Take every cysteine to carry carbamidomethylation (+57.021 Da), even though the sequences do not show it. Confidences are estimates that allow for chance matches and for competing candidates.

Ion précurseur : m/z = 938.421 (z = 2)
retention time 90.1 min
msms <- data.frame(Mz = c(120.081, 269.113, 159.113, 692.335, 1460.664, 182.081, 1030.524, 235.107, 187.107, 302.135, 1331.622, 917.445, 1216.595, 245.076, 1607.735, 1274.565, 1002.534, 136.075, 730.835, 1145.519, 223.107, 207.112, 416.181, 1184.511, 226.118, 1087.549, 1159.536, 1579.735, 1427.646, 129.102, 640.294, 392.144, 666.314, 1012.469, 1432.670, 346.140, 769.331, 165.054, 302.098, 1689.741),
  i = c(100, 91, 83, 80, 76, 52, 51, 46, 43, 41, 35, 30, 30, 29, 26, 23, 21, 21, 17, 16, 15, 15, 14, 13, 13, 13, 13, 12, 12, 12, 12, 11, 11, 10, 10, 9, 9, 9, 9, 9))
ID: SVDFSRPQLGEDEFSY
Chance of being right: 99%
Other contenders: none
Modifications: none
Molecular formula: C83H118N20O30
Monoisotopic mass: 1874.8323 Da
Bonds covered: 12 of 15
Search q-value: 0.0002
From protein: Heterogeneous nuclear ribonucleoprotein U-like protein 2 (HNRNPUL2, Q1KMD3)
Observed mass: 1874.827 Da
Residues the ladder does not order: S1-V2, S5-R6, P7-Q8
Peak labels:
120.081 imm(F)
269.113 y2
159.113 a2
692.335 b6
1460.664 b13
182.081 y1
1030.524 b9
235.107 internal FS
187.107 b2
302.135 b3
1331.622 b12
917.445 b8
1216.595 b11
245.076 internal ED
1607.735 b14
1002.534 a9
136.075 imm(Y)
730.835 b13^2
207.112 internal FS-28
416.181 y3
1184.511 y10
226.118 internal PQ
1087.549 b10
1579.735 a14
1427.646 y12
640.294 internal PQLGED
392.144 internal DEF
666.314 b12^2
1432.670 a13
302.098 internal GED
1689.741 y14

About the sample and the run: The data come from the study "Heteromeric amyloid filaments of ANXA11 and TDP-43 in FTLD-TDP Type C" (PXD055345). In terms of species, the sample is from Homo sapiens. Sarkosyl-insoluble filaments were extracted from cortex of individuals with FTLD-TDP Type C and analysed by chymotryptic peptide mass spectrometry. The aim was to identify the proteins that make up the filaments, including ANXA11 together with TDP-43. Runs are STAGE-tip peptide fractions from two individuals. Sample conditions: material: prefrontal cortex, sarkosyl-insoluble filament extract; clinical group: FTLD-TDP type C; extract: sarkosyl-insoluble, chymotrypsin digest; fraction: 2. The protein sample was treated with chymotrypsin for digestion. Acquisition: HCD on Q Exactive Plus.